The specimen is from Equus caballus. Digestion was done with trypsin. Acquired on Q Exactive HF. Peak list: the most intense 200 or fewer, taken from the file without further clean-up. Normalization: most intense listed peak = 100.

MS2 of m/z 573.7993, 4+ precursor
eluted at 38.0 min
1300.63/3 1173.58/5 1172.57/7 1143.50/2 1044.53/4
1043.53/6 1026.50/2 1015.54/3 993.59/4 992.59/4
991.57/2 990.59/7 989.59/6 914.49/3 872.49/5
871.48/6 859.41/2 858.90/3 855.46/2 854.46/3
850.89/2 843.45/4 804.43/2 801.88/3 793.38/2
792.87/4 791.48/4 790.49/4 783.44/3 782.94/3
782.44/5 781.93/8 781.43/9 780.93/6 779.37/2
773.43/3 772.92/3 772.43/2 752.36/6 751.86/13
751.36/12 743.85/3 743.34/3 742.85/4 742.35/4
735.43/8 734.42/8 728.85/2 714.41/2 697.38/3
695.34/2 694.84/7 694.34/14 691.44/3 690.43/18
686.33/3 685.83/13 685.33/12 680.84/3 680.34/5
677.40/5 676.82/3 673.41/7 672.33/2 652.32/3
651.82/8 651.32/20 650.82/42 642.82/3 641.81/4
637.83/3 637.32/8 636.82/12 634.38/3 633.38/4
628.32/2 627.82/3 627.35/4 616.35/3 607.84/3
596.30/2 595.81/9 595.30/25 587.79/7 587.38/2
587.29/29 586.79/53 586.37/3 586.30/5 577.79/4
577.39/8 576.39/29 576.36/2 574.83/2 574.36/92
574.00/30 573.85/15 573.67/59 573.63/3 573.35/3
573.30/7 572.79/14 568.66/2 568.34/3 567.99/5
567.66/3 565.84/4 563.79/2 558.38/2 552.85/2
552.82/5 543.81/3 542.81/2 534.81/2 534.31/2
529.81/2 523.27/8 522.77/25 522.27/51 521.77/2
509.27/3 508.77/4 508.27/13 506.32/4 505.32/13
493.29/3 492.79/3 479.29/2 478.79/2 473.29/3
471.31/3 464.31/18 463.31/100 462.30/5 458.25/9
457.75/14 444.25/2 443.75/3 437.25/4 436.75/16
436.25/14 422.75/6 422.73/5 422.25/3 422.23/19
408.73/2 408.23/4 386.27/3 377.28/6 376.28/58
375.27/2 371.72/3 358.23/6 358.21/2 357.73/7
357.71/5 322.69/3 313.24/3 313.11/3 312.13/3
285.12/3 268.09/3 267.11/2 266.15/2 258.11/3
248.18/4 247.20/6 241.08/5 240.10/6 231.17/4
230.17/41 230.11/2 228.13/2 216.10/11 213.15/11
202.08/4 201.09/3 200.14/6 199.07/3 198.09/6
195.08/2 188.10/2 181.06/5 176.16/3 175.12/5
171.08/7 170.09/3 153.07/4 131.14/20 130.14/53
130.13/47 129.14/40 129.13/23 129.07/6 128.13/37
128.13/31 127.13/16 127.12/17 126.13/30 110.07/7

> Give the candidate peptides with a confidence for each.
[TMT6plex]-RQAEEAEEQSNTNLSK[TMT6plex]
Match confidence: 99%

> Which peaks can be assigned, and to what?
126.13 reporter ion
127.12 reporter ion
127.13 reporter ion
128.13 reporter ion
128.13 reporter ion
129.13 reporter ion
129.14 reporter ion
130.13 reporter ion
130.14 reporter ion
131.14 reporter ion
188.10 internal QS-CO
198.09 internal QS-H2O
200.14 internal NL-CO
201.09 internal AE
202.08 internal SN
216.10 internal QS
228.13 internal NL
230.11 internal EQ-CO
230.17 cleaved tag
231.17 cleaved tag M+1
240.10 internal EQ-H2O
258.11 internal EQ
357.71 b4(2+)
358.21 b4(2+) M+1
376.28 y1
377.28 y1 M+1
386.27 b1
422.23 b5(2+)
422.73 b5(2+) M+1
457.75 b6(2+)
458.25 b6(2+) M+1
463.31 y2
464.31 y2 M+1
522.27 b7(2+)
522.77 b7(2+) M+1
523.27 b7(2+) M+2
558.38 y3-H2O
568.34 b3-NH3
576.39 y3
577.39 y3 M+1
577.79 b8-H2O(2+)
586.79 b8(2+)
587.29 b8(2+) M+1
587.79 b8(2+) M+2
641.81 b9-H2O(2+)
650.82 b9(2+)
651.32 b9(2+) M+1
651.82 b9(2+) M+2
652.32 b9(2+) M+3
673.41 y4-NH3
685.33 b10-H2O(2+)
685.83 b10-H2O(2+) M+1
686.33 b10-H2O(2+) M+2
690.43 y4
691.44 y4 M+1
694.34 b10(2+)
694.84 b10(2+) M+1
695.34 b10(2+) M+2
697.38 b4-NH3
714.41 b4
742.35 b11-H2O(2+)
742.85 b11-NH3(2+)
743.34 b11-NH3(2+) M+1
743.85 b11-NH3(2+) M+2
751.36 b11(2+)
751.86 b11(2+) M+1
752.36 b11(2+) M+2
791.48 y5
792.87 b12-H2O(2+)
793.38 b12-H2O(2+) M+1
801.88 b12(2+)
843.45 b5
858.90 b13(2+)
859.41 b13(2+) M+1
914.49 b6
1015.54 a7
1026.50 b7-NH3
1043.53 b7
1044.53 b7 M+1
1172.57 b8
1173.58 b8 M+1
1300.63 b9

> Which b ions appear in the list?
b1, b4, b5, b6, b7, b8, b9, b10, b11, b12 and b13.

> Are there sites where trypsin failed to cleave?
1 found, after R1.

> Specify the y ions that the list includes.
y1, y2, y3, y4 and y5.